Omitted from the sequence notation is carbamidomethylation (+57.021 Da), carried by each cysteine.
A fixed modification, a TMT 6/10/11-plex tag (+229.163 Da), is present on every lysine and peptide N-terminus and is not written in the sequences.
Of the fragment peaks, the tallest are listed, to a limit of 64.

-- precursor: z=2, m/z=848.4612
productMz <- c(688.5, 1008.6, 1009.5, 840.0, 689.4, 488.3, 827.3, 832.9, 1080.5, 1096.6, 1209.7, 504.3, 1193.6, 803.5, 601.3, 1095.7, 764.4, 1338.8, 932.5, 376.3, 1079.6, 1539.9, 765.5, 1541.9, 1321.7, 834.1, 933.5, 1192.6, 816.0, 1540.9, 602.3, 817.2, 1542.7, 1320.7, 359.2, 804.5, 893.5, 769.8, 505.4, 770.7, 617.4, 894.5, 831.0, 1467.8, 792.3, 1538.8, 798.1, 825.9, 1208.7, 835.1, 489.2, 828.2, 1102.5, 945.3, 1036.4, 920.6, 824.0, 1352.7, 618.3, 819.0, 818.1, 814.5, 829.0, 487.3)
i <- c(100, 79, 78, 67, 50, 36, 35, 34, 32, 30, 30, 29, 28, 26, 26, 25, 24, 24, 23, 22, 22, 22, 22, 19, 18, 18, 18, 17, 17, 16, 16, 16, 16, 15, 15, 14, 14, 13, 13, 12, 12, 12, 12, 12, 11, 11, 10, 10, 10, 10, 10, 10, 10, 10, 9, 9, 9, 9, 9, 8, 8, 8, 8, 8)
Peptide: EELYEDAIQK
Estimated confidence: confident
PTMs: only the fixed ones
Calculated monoisotopic mass: 1694.9133 Da
Cleavages seen: 9 of 9
Annotation:
m/z 376.3: y1
m/z 504.3: y2
m/z 617.4: y3
m/z 688.5: y4
m/z 803.5: y5
m/z 932.5: y6
m/z 1095.7: y7
m/z 1208.7: y8
m/z 359.2: b1
m/z 488.3: b2
m/z 601.3: b3
m/z 764.4: b4
m/z 893.5: b5
m/z 1008.6: b6
m/z 1079.6: b7
m/z 1192.6: b8
m/z 1320.7: b9
m/z 487.3: y2-NH3
m/z 489.2: b2 isotope
m/z 505.4: y2 isotope
m/z 689.4: y4 isotope
m/z 804.5: y5 isotope

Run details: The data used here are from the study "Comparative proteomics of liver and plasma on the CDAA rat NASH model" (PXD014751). Taxon: Rattus norvegicus. Conditions of this sample: strain: Han Wistar (RjHan:WI); time: 12 weeks on diet; diet: CDAA and CSAA animals mixed in one TMT plex. The digesting enzyme was trypsin. Acquired on Orbitrap Fusion Lumos with CID. The fragment scans are low resolution (about ±0.5 m/z).